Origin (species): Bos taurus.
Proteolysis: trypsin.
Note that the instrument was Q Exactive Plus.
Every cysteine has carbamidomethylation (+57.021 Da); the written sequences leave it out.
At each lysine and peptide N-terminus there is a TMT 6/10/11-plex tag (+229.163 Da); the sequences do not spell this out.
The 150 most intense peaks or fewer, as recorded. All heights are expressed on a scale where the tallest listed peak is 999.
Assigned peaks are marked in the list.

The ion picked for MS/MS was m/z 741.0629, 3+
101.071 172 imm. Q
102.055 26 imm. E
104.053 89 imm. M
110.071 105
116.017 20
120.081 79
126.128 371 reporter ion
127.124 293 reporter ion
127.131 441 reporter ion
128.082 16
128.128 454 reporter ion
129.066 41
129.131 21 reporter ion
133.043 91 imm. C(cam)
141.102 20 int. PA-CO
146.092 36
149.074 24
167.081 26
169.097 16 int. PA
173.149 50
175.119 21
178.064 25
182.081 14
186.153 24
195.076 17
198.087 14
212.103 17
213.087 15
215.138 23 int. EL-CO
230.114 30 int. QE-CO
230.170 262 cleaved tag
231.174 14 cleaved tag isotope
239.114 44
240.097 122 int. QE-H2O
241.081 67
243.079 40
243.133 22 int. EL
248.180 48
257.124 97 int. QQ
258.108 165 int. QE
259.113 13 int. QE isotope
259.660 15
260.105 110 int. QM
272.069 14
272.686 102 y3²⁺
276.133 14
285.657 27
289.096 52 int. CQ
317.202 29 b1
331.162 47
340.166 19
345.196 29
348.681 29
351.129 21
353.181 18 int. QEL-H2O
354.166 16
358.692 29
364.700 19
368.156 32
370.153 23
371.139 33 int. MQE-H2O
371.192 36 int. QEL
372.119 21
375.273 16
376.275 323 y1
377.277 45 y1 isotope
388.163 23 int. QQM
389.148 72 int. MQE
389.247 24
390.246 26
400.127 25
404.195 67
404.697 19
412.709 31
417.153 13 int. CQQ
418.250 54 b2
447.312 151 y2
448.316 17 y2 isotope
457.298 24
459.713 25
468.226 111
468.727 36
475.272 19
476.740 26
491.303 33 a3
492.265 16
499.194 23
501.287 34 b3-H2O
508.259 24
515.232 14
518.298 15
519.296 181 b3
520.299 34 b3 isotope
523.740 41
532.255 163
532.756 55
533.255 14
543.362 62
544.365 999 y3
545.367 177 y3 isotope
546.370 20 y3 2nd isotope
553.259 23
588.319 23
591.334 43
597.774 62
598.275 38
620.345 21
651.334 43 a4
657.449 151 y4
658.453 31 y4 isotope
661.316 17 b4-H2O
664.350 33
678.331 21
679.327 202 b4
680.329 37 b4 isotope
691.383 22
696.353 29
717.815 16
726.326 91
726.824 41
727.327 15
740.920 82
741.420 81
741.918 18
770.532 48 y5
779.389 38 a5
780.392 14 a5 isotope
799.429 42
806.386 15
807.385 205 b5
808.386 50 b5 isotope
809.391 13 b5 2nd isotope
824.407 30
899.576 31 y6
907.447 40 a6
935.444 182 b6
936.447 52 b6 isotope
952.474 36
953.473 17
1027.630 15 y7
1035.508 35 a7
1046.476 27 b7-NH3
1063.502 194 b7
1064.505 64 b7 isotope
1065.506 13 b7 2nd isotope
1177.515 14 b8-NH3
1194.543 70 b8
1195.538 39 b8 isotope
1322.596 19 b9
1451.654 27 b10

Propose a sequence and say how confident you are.
STTCQQQMQELLPAK
Confidence: very high
Also possible: nothing close